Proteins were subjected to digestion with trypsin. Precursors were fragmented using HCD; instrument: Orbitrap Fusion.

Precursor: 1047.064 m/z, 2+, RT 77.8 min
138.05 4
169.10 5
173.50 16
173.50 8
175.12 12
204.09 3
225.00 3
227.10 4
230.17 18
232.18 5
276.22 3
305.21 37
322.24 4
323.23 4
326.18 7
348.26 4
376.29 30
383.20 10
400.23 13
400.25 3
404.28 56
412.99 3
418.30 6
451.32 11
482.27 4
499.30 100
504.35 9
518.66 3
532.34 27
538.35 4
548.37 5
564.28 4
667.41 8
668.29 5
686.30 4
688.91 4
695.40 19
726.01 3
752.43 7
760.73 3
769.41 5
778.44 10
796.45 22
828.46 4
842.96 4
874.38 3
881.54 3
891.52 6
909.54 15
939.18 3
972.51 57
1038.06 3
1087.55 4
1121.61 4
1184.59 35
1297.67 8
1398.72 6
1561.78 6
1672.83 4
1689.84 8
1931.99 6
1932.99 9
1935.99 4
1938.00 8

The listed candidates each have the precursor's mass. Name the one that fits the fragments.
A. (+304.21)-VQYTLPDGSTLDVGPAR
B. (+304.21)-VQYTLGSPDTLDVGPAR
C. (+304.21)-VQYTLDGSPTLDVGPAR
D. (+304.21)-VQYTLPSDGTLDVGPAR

A, namely (+304.21)-VQYTLPDGSTLDVGPAR.

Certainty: 99%
What each peak is: internal-PA = 169.10, y1 = 175.12, tag ion = 305.21, y3-NH3 = 326.18, a1 = 376.29, y4-NH3 = 383.20, y4 = 400.23, b1 = 404.28, y5-NH3 = 482.27, y5 = 499.30, a2 = 504.35, b2 = 532.34, a3 = 667.41, b3 = 695.40, b4-H2O = 778.44, b4 = 796.45, y8 = 828.46, a5 = 881.54, b5-H2O = 891.52, b5 = 909.54, y10 = 972.51, precursor-H2O++ = 1038.06, y11 = 1087.55, b7 = 1121.61, y12 = 1184.59, y13 = 1297.67, y14 = 1398.72, y15 = 1561.78, y16-NH3 = 1672.83, y16 = 1689.84